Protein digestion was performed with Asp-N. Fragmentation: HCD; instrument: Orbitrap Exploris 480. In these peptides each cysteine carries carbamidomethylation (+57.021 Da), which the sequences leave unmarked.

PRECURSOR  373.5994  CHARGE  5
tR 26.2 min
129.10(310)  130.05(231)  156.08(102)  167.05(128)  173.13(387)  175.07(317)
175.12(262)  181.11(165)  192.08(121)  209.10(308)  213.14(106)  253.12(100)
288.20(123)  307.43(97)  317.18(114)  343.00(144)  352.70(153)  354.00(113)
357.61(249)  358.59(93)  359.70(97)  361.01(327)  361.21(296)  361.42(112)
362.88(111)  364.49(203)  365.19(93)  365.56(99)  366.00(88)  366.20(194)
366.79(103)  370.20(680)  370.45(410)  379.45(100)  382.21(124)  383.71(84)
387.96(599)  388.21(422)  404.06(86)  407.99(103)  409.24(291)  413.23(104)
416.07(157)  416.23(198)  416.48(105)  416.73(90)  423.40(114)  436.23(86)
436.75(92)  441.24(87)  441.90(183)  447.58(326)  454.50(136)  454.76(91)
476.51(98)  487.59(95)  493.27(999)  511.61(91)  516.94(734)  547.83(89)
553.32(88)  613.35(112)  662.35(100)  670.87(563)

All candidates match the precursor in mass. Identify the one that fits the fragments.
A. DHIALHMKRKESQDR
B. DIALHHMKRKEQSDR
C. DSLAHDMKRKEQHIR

C - DSLAHDMKRKEQHIR. Ion matches (b and y): 2 for A, 2 for B and 12 for C.

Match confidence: very strong, 99%
Peak identities: 493.27 -> y11+++ | 516.94 -> y12+++ | 670.87 -> y10++ | 447.58 -> y10+++ | 175.07 -> a2 | 409.24 -> y9+++ | 175.12 -> y1 | 288.20 -> y2 | 613.35 -> y9++ | 213.14 -> y3++ | 662.35 -> y10-NH3++ | 365.56 -> y8+++ | 547.83 -> y8++ | 553.32 -> y4